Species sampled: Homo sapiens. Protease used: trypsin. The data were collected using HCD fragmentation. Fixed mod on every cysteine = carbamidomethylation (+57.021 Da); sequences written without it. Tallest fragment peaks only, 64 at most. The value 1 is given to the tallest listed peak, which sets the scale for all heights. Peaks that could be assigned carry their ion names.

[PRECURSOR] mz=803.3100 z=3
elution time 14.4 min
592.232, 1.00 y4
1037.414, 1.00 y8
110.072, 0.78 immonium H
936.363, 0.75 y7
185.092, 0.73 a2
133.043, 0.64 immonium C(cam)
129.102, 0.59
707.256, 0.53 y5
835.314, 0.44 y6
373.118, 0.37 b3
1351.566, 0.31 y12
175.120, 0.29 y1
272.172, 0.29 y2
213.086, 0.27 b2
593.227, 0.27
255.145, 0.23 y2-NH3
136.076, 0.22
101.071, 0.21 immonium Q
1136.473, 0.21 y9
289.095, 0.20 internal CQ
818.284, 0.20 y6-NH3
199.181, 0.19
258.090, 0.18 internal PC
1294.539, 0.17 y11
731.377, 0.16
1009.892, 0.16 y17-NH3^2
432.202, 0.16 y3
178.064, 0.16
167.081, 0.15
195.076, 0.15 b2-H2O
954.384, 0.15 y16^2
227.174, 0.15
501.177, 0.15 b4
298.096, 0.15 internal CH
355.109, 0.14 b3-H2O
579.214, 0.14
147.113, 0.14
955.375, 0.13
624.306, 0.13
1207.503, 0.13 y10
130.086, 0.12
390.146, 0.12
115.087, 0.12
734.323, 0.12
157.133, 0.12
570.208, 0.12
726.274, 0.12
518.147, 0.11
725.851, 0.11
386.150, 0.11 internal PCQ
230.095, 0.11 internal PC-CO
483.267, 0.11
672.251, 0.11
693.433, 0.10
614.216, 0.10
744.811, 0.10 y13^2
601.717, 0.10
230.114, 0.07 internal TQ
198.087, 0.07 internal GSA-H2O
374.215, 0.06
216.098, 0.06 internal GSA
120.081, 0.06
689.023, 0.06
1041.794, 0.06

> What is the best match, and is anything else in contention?
* DPCQCVCHGSAVTTQDCCPR (prob. 90%)

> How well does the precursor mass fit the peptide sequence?
The theoretical m/z is 803.3150, which gives an error of -6.2 ppm.

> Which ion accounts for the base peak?
Identity of m/z 592.232: y4 - the last 4 residues (CCPR), charge 1+.